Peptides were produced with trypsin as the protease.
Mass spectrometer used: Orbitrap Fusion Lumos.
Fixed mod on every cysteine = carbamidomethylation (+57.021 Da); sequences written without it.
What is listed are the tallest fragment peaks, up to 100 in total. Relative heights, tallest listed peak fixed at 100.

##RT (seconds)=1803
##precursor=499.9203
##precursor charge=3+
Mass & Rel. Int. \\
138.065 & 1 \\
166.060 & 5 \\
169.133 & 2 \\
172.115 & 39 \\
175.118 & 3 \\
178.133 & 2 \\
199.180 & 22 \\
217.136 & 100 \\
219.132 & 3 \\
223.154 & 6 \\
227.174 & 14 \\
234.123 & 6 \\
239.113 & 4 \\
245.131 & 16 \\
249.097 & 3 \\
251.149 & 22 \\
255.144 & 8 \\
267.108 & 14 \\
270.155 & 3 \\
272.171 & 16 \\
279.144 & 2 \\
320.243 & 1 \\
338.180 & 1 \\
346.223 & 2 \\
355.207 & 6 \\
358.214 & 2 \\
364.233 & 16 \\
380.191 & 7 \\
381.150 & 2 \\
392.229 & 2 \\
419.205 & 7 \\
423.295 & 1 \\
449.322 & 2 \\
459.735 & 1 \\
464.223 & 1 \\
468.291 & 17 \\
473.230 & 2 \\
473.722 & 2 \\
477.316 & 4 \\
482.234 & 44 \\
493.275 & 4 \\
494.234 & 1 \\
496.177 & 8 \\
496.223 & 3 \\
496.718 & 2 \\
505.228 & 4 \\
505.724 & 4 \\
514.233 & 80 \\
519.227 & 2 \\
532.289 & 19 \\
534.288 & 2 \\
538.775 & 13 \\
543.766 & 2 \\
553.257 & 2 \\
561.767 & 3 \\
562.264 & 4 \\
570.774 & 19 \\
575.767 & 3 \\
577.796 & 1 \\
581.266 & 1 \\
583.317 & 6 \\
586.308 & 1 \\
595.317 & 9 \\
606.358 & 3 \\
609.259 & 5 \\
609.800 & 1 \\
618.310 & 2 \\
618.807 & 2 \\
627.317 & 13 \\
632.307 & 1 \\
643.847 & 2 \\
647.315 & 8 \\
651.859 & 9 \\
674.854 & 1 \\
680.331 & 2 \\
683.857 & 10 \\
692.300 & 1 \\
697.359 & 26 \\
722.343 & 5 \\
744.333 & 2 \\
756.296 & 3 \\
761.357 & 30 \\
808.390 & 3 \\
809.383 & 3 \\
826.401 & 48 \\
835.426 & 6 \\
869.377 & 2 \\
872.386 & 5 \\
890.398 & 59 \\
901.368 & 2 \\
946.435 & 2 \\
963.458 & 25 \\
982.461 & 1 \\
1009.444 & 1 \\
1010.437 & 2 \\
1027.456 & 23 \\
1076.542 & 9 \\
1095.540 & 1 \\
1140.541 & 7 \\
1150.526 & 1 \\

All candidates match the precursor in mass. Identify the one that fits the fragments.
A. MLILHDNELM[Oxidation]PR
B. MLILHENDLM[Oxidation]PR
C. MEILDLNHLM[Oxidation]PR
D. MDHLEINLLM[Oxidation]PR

B: MLILHENDLM[Oxidation]PR. The b and y ions that match come to 13 for A, 15 for B, 5 for C and 5 for D.

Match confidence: confident
Ions assigned: {"y1": 175.12, "int LI-28": 199.18, "a2": 217.14, "int LH-28": 223.15, "int LI": 227.17, "int HE-28": 239.11, "b2": 245.13, "int HE-18": 249.10, "int LH": 251.15, "y2-17": 255.14, "int HE": 267.11, "y2": 272.17, "y3-64": 355.21, "b3": 358.21, "int ILH": 364.23, "int LHE": 380.19, "int HEN": 381.15, "y3": 419.21, "y4-64": 468.29, "int LILH": 477.32, "y8-64^2": 482.23, "int ILHE": 493.28, "int LHEN": 494.23, "int HEND": 496.18, "y8-18^2": 505.23, "y8-17^2": 505.72, "y8^2": 514.23, "y4": 532.29, "y9-64^2": 538.78, "y9-18^2": 561.77, "y9-17^2": 562.26, "y9^2": 570.77, "y5-64": 583.32, "y10-64^2": 595.32, "y10-18^2": 618.31, "y10-17^2": 618.81, "y10^2": 627.32, "y5": 647.32, "y11-64^2": 651.86, "y11-18^2": 674.85, "y11^2": 683.86, "y6-64": 697.36, "y6-17": 744.33, "y6": 761.36, "y7-64": 826.40, "y7-18": 872.39, "y7": 890.40, "y8-64": 963.46, "y8-18": 1009.44, "y8-17": 1010.44, "y8": 1027.46, "y9-64": 1076.54, "y9": 1140.54}